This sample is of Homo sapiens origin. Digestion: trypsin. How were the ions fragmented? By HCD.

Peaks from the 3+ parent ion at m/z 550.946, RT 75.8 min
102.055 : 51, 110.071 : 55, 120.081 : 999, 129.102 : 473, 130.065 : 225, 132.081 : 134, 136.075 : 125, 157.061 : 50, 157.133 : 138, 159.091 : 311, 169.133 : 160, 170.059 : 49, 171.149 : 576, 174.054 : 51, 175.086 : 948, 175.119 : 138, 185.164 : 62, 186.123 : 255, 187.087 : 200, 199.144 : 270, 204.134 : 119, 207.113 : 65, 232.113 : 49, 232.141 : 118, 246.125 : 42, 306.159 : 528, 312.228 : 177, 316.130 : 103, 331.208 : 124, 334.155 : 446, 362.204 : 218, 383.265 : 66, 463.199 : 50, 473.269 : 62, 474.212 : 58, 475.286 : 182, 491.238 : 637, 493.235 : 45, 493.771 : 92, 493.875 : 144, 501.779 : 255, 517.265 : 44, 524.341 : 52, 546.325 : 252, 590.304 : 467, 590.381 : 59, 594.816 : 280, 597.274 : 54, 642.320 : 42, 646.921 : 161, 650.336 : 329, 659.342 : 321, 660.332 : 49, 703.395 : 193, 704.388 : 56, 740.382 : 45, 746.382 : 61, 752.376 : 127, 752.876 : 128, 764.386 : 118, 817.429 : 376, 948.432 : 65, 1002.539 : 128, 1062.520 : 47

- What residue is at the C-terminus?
  Arginine [R].

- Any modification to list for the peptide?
  Reportable modification: yes; carbamidomethylation on C10.

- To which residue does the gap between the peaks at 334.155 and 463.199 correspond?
  The spacing comes out at 129.044. That corresponds to glutamate (E), residue mass 129.043.

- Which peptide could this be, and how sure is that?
  #1 FWEWGKNIVC[Carbamidomethyl]VGR | very strong

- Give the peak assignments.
  immonium E = 102.06, immonium F = 120.08, immonium W = 159.09, y1 = 175.12, int. GK = 186.12, y2 = 232.14, y4++ = 246.13, a2 = 306.16, int. WE = 316.13, y3 = 331.21, b2 = 334.16, b3 = 463.20, y8++ = 473.27, y4-NH3 = 474.21, y4 = 491.24, y9++ = 501.78, y5 = 590.30, y10++ = 594.82, y11-H2O++ = 650.34, y11++ = 659.34, y6 = 703.40, y12++ = 752.38, y12++ isotope = 752.88, y7 = 817.43, b7 = 948.43, y9 = 1002.54

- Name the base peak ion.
  The ion immonium F gives the peak at m/z 120.081; it corresponds to the immonium ion of phenylalanine.

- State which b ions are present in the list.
  b2, b3 and b7.

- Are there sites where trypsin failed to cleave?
  Total missed: 1 (after K6).